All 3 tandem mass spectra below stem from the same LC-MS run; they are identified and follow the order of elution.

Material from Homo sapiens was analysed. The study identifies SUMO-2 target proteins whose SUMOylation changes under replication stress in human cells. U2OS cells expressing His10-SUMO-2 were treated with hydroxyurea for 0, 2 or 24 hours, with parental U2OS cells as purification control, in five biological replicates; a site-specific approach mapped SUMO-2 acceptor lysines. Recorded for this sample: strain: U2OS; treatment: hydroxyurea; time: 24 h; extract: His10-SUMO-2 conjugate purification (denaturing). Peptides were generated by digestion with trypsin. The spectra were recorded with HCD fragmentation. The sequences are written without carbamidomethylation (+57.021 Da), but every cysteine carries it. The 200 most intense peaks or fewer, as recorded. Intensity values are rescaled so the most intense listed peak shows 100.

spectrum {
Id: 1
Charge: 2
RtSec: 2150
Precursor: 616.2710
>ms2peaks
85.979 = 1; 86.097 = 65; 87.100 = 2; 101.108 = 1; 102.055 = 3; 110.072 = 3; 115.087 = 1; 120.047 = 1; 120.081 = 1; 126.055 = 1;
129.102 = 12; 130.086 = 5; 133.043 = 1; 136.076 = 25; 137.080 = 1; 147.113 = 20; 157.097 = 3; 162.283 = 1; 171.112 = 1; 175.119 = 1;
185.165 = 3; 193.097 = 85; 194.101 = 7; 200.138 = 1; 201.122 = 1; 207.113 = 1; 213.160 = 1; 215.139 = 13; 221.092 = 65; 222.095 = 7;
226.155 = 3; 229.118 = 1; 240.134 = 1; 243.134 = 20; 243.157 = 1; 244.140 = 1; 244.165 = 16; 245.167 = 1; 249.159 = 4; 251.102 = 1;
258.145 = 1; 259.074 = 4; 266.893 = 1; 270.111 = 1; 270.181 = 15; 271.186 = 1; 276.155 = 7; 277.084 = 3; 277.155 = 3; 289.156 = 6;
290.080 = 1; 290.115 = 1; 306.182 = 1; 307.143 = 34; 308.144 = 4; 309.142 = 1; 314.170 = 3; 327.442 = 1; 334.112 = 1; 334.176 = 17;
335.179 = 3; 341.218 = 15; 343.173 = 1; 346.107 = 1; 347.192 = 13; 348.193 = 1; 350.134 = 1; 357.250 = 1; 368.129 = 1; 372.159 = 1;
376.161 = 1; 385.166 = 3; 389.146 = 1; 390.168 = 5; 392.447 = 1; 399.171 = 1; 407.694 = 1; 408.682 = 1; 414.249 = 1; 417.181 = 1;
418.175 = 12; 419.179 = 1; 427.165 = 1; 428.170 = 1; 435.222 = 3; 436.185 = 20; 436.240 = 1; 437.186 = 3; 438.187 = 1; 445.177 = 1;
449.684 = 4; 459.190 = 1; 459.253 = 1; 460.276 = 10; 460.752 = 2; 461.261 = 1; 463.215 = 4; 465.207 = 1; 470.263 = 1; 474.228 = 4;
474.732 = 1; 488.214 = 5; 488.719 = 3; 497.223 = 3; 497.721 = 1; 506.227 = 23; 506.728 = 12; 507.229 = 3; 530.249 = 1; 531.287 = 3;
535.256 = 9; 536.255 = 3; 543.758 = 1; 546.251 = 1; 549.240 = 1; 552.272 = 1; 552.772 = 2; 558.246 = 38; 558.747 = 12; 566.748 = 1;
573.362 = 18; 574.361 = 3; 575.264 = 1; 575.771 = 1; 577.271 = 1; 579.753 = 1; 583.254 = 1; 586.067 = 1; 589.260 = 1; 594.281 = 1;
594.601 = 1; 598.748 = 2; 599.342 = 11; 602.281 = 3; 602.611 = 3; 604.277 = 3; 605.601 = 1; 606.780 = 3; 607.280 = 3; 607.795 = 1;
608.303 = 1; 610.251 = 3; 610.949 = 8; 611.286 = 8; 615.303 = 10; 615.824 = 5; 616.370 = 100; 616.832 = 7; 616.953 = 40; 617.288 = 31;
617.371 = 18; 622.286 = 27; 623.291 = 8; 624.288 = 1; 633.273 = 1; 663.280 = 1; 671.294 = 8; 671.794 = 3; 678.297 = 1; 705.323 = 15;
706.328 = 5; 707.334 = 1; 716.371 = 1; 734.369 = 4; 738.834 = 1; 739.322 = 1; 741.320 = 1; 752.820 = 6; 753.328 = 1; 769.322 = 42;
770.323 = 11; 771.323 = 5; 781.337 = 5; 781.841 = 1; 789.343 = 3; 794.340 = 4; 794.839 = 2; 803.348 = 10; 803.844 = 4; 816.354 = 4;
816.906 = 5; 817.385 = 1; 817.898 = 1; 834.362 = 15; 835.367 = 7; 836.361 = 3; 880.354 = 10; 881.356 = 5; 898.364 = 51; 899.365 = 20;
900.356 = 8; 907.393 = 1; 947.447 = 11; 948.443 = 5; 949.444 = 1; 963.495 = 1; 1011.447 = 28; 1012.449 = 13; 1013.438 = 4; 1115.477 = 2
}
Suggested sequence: GYLEM(+15.99)SVECK (confidence 0.99)
Monoisotopic mass: 1230.5261 Da
Mass error: +1.1 ppm
What each peak is:
y1	147.113
y2	307.143
y3	436.185
y4	535.256
y5	622.286
y6	769.322
y6++	385.166
y7	898.364
y7++	449.684
y8	1011.447
y8++	506.227
b2	221.092
b3	334.176
b4	463.215
b5	610.251
y1-H2O	129.102
y1-NH3	130.086
y2-NH3	290.115
y3-H2O	418.175
y5-H2O	604.277
y6-CH4SO	705.323
y6-H2O++	376.161
y7-CH4SO	834.362
y7-H2O	880.354
y8-CH4SO	947.447
y8-CH4SO++	474.228
y8-H2O++	497.223
b8-H2O	907.393
a2	193.097
a3	306.182
a4	435.222
int VE-CO	201.122
int LE-CO	215.139
int VE	229.118
int LE	243.134
int YL-CO	249.159
int EM(+15.99)-H2O	259.074
int EM(+15.99)	277.084
int YL	277.155
int EC	290.080
int LEM(+15.99)-H2O	372.159
int VEC	389.146
int LEM(+15.99)	390.168
imm L/I	86.097
imm K	101.108
imm E	102.055
imm C(cam)	133.043
imm Y	136.076
imm L/I isotope	87.100
imm Y isotope	137.080
a2 isotope	194.101
b2 isotope	222.095
y2 isotope	308.144
b3 isotope	335.179
y3-H2O isotope	419.179
y3 isotope	437.186
y3 2nd isotope	438.187
y8-CH4SO++ isotope	474.732
y8-H2O++ isotope	497.721
y8++ isotope	506.728
y8++ 2nd isotope	507.229
y5 isotope	623.291
y6-CH4SO isotope	706.328
y6-CH4SO 2nd isotope	707.334
y6 isotope	770.323
y6 2nd isotope	771.323
y7-CH4SO isotope	835.367
y7-H2O isotope	881.356
y7 isotope	899.365
y8-CH4SO isotope	948.443
y8-CH4SO 2nd isotope	949.444
y8 isotope	1012.449

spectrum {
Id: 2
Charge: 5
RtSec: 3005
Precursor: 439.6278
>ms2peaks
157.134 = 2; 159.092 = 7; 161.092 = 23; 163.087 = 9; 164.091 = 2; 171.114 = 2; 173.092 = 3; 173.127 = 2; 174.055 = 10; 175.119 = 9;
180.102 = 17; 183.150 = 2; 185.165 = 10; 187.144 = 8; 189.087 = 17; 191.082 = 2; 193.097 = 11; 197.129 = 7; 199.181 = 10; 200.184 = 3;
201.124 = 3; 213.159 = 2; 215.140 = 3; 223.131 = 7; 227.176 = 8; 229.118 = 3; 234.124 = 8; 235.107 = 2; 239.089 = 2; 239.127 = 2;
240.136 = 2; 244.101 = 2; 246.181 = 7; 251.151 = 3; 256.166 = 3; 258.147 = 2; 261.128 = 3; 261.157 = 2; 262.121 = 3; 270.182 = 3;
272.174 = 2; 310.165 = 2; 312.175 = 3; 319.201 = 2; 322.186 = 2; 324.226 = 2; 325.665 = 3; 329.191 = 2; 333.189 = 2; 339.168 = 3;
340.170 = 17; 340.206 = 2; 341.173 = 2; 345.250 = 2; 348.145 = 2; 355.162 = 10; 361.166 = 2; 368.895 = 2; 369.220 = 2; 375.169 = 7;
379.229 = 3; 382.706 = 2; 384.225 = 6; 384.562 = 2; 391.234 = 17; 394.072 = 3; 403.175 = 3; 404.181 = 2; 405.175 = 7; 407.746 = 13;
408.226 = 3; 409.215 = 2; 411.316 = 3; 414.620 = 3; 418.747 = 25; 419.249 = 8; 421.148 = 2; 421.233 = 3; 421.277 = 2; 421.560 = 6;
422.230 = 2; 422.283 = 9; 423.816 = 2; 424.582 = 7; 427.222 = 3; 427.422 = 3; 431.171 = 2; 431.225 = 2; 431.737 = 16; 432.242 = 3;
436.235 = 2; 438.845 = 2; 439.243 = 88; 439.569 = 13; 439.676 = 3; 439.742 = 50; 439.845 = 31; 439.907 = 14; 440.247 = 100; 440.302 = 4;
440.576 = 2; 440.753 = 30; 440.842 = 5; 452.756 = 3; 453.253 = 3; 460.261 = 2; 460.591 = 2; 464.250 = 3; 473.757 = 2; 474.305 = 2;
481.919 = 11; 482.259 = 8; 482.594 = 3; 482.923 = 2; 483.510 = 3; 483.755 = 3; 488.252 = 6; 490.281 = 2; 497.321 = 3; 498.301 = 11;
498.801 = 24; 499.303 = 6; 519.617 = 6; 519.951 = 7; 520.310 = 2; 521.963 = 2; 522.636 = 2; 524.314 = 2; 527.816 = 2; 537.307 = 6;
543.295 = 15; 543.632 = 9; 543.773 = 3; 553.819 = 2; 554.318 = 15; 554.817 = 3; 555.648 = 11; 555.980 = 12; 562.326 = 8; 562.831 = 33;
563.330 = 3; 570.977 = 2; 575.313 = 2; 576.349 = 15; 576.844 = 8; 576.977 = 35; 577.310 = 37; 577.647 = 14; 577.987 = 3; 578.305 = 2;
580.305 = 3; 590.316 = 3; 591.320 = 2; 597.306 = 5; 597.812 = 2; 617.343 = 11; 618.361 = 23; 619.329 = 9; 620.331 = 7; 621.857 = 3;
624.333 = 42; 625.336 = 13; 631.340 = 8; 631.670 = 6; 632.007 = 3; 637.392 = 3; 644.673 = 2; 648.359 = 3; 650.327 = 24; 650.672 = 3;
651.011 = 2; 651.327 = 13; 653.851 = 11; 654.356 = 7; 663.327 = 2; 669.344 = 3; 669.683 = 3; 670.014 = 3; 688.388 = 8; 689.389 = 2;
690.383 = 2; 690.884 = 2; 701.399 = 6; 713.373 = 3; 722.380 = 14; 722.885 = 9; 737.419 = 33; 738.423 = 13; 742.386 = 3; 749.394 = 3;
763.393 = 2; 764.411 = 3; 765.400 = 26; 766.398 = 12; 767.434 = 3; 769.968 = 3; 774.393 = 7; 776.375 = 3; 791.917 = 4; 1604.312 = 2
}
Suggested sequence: TSGGYTALHLAAM(+15.99)HGHVEVVK (confidence 0.99)
Monoisotopic mass: 2193.1001 Da
Mass error: +1.2 ppm
What each peak is:
y2	246.181
y3	345.250
y3++	173.127
y7	767.434
y7++	384.225
y8++	452.756
y11++	597.306
y12++	653.851
y12+++	436.235
y13++	722.380
y13+++	481.919
y14+++	519.617
y15+++	543.295
y16+++	576.977
y17+++	631.340
y19+++	669.344
b2	189.087
y13-CH4SO++	690.383
y13-H2O++	713.373
a2	161.092
int LAA	256.166
int ALH	322.186
y8++ isotope	453.253
y14+++ isotope	519.951
y15+++ isotope	543.632
y16+++ isotope	577.310
y16+++ 2nd isotope	577.647
y16+++ 3rd isotope	577.987
y11++ isotope	597.812
y17+++ isotope	631.670
y17+++ 2nd isotope	632.007
y12++ isotope	654.356
y19+++ isotope	669.683
y19+++ 2nd isotope	670.014
y13-CH4SO++ isotope	690.884
y13++ isotope	722.885

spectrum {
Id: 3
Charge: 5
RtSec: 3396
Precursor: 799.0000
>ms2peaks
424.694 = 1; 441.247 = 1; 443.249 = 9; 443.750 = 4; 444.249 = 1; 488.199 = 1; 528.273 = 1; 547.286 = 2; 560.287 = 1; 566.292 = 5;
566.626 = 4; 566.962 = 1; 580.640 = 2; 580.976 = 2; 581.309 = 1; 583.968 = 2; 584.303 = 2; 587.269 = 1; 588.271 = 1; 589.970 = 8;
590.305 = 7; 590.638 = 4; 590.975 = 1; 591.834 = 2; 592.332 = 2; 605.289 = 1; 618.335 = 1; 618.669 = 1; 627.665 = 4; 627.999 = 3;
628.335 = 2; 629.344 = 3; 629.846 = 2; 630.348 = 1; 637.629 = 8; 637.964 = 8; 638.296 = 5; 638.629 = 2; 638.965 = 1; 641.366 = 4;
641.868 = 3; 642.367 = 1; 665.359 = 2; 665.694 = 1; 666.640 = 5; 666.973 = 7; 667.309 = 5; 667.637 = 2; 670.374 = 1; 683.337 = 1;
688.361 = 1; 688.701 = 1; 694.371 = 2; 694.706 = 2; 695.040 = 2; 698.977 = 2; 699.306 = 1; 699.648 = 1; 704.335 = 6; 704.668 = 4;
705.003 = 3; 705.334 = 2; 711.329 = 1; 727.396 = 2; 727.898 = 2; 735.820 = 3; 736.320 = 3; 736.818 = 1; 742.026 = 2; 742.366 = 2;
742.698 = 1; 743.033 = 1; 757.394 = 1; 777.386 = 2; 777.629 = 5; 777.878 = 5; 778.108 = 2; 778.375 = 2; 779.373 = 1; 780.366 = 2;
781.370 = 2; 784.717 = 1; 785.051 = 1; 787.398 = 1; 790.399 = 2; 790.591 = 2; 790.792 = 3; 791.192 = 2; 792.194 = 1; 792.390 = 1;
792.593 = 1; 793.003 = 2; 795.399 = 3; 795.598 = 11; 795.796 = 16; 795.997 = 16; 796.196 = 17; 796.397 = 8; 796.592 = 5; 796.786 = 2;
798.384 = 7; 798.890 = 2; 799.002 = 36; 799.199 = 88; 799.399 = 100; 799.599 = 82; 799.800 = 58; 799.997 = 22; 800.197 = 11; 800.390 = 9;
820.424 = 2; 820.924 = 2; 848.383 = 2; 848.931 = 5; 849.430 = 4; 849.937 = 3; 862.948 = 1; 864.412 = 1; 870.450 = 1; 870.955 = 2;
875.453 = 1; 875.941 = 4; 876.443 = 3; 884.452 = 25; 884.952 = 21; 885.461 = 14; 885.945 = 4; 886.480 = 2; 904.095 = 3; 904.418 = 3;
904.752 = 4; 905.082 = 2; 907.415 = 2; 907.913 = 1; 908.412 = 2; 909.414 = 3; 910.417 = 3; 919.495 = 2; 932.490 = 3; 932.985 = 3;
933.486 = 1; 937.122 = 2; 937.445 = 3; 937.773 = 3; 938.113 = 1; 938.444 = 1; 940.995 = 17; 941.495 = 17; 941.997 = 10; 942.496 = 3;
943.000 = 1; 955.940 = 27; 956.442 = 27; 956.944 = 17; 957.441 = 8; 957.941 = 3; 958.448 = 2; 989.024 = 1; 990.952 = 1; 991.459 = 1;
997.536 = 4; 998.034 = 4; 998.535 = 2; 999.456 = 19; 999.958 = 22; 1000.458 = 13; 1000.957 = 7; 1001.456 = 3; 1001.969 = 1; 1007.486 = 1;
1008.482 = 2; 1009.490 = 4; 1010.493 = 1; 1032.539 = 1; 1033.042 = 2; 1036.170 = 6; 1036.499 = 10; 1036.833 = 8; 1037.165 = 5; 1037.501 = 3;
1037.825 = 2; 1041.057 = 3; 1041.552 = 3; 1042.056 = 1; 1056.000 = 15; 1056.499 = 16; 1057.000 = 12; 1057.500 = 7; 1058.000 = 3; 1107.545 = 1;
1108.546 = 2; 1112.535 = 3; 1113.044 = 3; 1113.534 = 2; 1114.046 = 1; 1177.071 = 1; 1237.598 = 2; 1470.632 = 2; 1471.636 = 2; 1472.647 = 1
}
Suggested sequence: (+43.01)-RKPSASSKPSLVGDGEGAILSPSQKPHICDHCSAAFR (confidence 0.85) or anything else (confidence 0.15)
Monoisotopic mass: 3989.9589 Da
Mass error: +1.2 ppm
What each peak is:
y6	711.329
y7	848.383
y7++	424.694
y12	1470.632
y12++	735.820
y15++	907.415
y16++	955.940
y16+++	637.629
y17++	999.456
y17+++	666.640
y18++	1056.000
y18+++	704.335
y19++	1112.535
y19+++	742.026
y21+++	784.717
y25+++	904.095
y29+++	1036.170
b7	757.394
b8++	443.249
b11++	591.834
b12++	641.366
b14++	727.396
b16++	820.424
b16+++	547.286
b17++	848.931
b17+++	566.292
b18++	884.452
b18+++	589.970
b19++	940.995
b19+++	627.665
b20++	997.536
b20+++	665.359
b21++	1041.057
b21+++	694.371
y17-NH3++	990.952
b18-H2O++	875.453
b18-NH3++	875.941
b19-NH3++	932.490
b20-NH3++	989.024
b21-NH3++	1032.539
p-H2O^5	795.399
p-NH3^5	795.598
p^5	799.002
int PSQK	441.247
b8++ isotope	443.750
b8++ 2nd isotope	444.249
b17+++ isotope	566.626
b17+++ 2nd isotope	566.962
b18+++ isotope	590.305
b18+++ 2nd isotope	590.638
b18+++ 3rd isotope	590.975
b11++ isotope	592.332
b19+++ isotope	627.999
b19+++ 2nd isotope	628.335
y16+++ isotope	637.964
y16+++ 2nd isotope	638.296
y16+++ 3rd isotope	638.629
b12++ isotope	641.868
b12++ 2nd isotope	642.367
b20+++ isotope	665.694
y17+++ isotope	666.973
y17+++ 2nd isotope	667.309
y17+++ 3rd isotope	667.637
b21+++ isotope	694.706
b21+++ 2nd isotope	695.040
y18+++ isotope	704.668
y18+++ 2nd isotope	705.003
y18+++ 3rd isotope	705.334
b14++ isotope	727.898
y12++ isotope	736.320
y12++ 2nd isotope	736.818
y19+++ isotope	742.366
y19+++ 2nd isotope	742.698
y19+++ 3rd isotope	743.033
y21+++ isotope	785.051
p-NH3^5 isotope	795.796
p-NH3^5 2nd isotope	795.997
p-NH3^5 3rd isotope	796.196
p^5 isotope	799.199
p^5 2nd isotope	799.399
p^5 3rd isotope	799.599
b16++ isotope	820.924
b17++ isotope	849.430
b17++ 2nd isotope	849.937
b18-NH3++ isotope	876.443
b18++ isotope	884.952
b18++ 2nd isotope	885.461
y15++ isotope	907.913
y15++ 2nd isotope	908.412
b19-NH3++ isotope	932.985
b19-NH3++ 2nd isotope	933.486
b19++ isotope	941.495
b19++ 2nd isotope	941.997
b19++ 3rd isotope	942.496
y16++ isotope	956.442
y16++ 2nd isotope	956.944
y16++ 3rd isotope	957.441
y17-NH3++ isotope	991.459
b20++ isotope	998.034
b20++ 2nd isotope	998.535
y17++ isotope	999.958
y17++ 2nd isotope	1000.458
y17++ 3rd isotope	1000.957
b21-NH3++ isotope	1033.042
y29+++ isotope	1036.499
y29+++ 2nd isotope	1036.833
y29+++ 3rd isotope	1037.165
b21++ isotope	1041.552
b21++ 2nd isotope	1042.056
y18++ isotope	1056.499
y18++ 2nd isotope	1057.000
y18++ 3rd isotope	1057.500
y19++ isotope	1113.044
y12 isotope	1471.636
y12 2nd isotope	1472.647